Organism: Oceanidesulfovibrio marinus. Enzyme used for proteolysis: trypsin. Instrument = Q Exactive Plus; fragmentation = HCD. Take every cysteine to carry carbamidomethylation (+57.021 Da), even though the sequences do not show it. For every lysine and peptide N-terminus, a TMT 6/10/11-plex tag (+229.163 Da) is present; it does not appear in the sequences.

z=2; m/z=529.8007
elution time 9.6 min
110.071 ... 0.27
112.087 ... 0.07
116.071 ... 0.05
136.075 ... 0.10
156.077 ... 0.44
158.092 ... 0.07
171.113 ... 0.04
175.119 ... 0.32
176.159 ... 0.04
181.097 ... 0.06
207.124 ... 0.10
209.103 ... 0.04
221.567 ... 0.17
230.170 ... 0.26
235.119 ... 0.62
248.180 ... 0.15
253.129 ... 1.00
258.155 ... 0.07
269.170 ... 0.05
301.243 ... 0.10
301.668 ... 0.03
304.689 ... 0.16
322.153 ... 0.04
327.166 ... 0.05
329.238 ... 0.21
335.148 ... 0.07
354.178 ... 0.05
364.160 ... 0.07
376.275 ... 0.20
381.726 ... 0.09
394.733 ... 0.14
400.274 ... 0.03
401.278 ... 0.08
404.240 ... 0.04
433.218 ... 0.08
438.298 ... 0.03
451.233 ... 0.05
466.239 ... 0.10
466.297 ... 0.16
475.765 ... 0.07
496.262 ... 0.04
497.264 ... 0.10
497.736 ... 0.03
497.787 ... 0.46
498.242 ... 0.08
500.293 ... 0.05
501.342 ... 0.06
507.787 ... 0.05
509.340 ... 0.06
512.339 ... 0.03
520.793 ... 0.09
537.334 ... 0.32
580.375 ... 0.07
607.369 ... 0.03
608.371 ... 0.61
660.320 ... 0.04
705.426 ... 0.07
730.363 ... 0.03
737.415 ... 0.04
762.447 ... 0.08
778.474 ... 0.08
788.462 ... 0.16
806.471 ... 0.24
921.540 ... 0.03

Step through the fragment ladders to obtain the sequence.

A precursor at m/z 529.8007 with charge 2+ means a neutral mass of 1057.587 Da.

y ions, from the C-terminus, starting at water plus a proton (19.018):
y1 156.077: +137.059 = H
y2 253.129: +97.052 = P
y3 354.178: +101.049 = T
y4 451.233: +97.055 = P
y 730.363: +279.130 = an unassigned stretch
Difference between MH+ and the last y ion: 328.23 = V with the terminal +229.16

b fragments, read from the N-terminus, starting with one proton (1.007):
b1 329.238: +328.231 = V with the terminal +229.16
b2 466.297: +137.059 = H
b3 537.334: +71.037 = A
b4 608.371: +71.037 = A
b5 705.426: +97.055 = P
b6 806.471: +101.045 = T
Beyond the last b ion, up to the whole peptide (MH+, less water): 234.11 = a gap, perhaps A + Y, or F + S, or H + P

Sequence matched: VHAAPTPH (theoretical mass 1057.587 Da).

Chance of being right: 99%
What each peak is: 253.129 (y2), 235.119 (y2-H2O), 608.371 (b4), 156.077 (y1), 537.334 (b3), 110.071 (imm(H)), 230.170 (cleaved tag), 806.471 (b6), 329.238 (b1), 304.689 (b4^2), 788.462 (b6-H2O), 466.297 (b2), 394.733 (b6-H2O^2), 301.243 (a1), 520.793 (parent-H2O^2), 778.474 (a6), 433.218 (y4-H2O), 705.426 (b5), 580.375 (a4), 509.340 (a3), 354.178 (y3), 451.233 (y4), 209.103 (int HA), 438.298 (a2), 730.363 (y7)